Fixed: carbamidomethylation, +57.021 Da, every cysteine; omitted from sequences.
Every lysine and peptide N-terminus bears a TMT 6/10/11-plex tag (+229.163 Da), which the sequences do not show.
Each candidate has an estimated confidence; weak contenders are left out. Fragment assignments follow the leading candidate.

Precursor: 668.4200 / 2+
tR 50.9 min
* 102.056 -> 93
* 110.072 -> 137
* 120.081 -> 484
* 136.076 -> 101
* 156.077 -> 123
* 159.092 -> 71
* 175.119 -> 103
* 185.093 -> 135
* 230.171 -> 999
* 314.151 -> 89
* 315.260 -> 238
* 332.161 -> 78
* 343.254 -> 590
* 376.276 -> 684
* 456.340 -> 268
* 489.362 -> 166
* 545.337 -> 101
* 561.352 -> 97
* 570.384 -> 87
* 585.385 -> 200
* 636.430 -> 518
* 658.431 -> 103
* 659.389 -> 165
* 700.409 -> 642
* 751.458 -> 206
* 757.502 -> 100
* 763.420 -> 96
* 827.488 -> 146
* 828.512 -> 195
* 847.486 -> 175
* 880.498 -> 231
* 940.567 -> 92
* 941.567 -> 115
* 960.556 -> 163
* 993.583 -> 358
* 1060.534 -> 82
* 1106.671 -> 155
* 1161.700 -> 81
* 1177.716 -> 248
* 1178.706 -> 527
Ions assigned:
376.276 → y1
489.362 → y2
636.430 → y3
751.458 → y4
880.498 → y5
993.583 → y6
343.254 → b1
456.340 → b2
585.385 → b3
700.409 → b4
847.486 → b5
960.556 → b6
315.260 → a1
102.056 → imm(E)
120.081 → imm(F)
230.171 → cleaved tag
Proposed peptide: LLEDFLK (prob. 99%)
Elemental formula: C58[13C]8H108N10[15N]2O16 | Backbone bonds with an ion: 6 of 6 | Taxon: Rattus norvegicus

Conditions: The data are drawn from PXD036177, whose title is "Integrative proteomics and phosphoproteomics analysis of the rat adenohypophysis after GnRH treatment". Organism of origin: Rattus norvegicus. Experimental condition: material: adenohypophysis; multiplexed conditions: negative control and GnRH (gonadorelin) treated. The proteins underwent trypsin digestion. Setup: Q Exactive HF, HCD.